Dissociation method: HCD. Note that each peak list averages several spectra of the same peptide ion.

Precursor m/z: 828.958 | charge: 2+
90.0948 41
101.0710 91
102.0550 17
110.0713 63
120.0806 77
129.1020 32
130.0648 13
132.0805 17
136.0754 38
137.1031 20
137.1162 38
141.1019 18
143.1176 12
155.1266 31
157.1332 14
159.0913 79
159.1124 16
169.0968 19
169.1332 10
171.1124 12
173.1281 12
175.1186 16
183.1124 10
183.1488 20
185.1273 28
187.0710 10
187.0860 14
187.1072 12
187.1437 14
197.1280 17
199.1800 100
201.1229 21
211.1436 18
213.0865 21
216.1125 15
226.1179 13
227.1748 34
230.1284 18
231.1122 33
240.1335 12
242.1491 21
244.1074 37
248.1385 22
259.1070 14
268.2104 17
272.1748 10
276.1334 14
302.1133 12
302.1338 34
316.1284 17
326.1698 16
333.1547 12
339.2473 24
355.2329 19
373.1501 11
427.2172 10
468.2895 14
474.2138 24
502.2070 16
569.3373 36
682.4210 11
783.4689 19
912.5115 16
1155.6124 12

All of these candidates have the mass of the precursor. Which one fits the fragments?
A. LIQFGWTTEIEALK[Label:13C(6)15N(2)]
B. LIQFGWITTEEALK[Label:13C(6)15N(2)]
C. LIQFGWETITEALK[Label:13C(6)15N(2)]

Result: C, LIQFGWETITEALK[Label:13C(6)15N(2)]. Matched b and y ion counts: 8 for A, 8 for B and 11 for C.

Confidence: 99%
Assignments:
| m/z | ion |
|---|---|
| 101.0710 | Q immonium |
| 102.0550 | E immonium |
| 120.0806 | F immonium |
| 137.1162 | y1-H2O+ |
| 155.1266 | y1+ |
| 159.0913 | W immonium |
| 199.1800 | a2+ |
| 227.1748 | b2+ |
| 268.2104 | y2+ |
| 302.1338 | TEA internal |
| 333.1547 | QFG internal |
| 339.2473 | y3+ |
| 355.2329 | b3+ |
| 373.1501 | GWE internal |
| 468.2895 | y4+ |
| 569.3373 | y5+ |
| 682.4210 | y6+ |
| 783.4689 | y7+ |
| 912.5115 | y8+ |
| 1155.6124 | y10+ |